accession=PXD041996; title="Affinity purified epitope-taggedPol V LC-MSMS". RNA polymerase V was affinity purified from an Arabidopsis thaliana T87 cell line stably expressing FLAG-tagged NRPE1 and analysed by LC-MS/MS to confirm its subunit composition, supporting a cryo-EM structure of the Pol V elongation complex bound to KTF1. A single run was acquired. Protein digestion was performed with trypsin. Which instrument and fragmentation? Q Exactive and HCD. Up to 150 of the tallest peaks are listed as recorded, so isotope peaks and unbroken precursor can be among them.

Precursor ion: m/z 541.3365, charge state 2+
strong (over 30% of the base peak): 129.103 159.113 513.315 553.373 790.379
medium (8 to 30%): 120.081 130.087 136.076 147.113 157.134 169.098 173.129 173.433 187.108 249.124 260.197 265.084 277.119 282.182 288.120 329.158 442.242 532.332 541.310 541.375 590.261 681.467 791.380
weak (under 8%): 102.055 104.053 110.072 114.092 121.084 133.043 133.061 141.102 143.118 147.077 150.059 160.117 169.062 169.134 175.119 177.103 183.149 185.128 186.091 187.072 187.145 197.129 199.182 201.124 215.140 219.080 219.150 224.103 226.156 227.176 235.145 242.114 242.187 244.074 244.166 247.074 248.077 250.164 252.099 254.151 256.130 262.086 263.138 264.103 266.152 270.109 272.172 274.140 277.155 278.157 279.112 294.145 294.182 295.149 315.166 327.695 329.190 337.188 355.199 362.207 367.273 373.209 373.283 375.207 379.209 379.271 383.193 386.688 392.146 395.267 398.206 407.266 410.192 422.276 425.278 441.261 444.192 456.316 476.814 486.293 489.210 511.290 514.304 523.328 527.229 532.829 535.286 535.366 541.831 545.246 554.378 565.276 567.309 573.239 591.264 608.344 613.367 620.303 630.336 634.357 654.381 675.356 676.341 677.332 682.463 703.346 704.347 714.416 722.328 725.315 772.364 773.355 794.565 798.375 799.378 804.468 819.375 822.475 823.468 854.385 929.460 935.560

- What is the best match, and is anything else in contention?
  EGTLKPPVIK - 0.99

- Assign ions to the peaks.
  553.373 y5; 129.103 y1-H2O; 147.113 y1; 260.197 y2; 130.087 y1-NH3; 681.467 y6; 532.332 precursor-H2O(2+); 288.120 b3; 822.475 b8; 407.266 internal PPVI; 554.378 y5 M+1; 270.109 b3-H2O; 242.187 y2-H2O; 804.468 b8-H2O; 532.829 precursor-H2O(2+) M+1; 294.182 internal PPV; 608.344 b6-H2O; 476.814 y9(2+); 383.193 b4-H2O; 102.055 a1; 169.062 b2-H2O; 456.316 y4; 511.290 b5-H2O; 935.560 b9; 362.207 b7(2+); 187.072 b2; 422.276 internal KPPV

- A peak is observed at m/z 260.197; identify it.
  For m/z 260.197, the assignment is y2: the last 2 residues (IK), charge 1+.

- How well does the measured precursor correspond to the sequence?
  Error +3.8 ppm vs. calculated m/z 541.3344.